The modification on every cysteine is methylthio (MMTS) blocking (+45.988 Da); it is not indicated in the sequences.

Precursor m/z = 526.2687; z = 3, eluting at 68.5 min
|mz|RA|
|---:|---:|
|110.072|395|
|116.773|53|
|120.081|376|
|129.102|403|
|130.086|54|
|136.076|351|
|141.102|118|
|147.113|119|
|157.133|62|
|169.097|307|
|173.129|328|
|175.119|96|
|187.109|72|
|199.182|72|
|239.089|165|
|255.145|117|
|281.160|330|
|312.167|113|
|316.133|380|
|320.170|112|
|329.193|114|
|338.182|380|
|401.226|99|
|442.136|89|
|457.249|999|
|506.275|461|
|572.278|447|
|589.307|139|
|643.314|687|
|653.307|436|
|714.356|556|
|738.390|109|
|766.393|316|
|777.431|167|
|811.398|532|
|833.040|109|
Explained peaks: 175.12 = y1; 329.19 = y3; 457.25 = y5; 572.28 = y6; 643.31 = y7; 714.36 = y8; 811.40 = y9; 338.18 = b3; 506.28 = b5; 653.31 = b6; 766.39 = b7; 255.15 = y2-NH3; 312.17 = y3-NH3; 320.17 = b3-H2O; 589.31 = b6-CH4SO; 173.13 = a2; 141.10 = internal PA-CO; 169.10 = internal PA; 316.13 = internal PAM(ox); 110.07 = Imm-H
Peptide candidates: {"SLHPAM(ox)LPAADGAGPR": "secure"}
Formula: C67H109N21O21S | Explained intensity: 73% | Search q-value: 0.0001 | Taxon: Homo sapiens | Precursor neutral mass: 1575.784 Da | Residues whose order the peaks leave open: S1-H3, P4-A5, G12-A13, G14-P15

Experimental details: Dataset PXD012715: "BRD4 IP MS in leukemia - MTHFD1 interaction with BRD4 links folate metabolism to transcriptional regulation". The sample was sourced from Homo sapiens. Recorded for this sample: material: nuclear extract of leukemia cells; treatment: anti-BRD4 pull-down; extract: BRD4 immunopurification, on-bead digest. Proteolysis was carried out with trypsin. The fragmentation method was HCD, and the measurements were made on Q Exactive.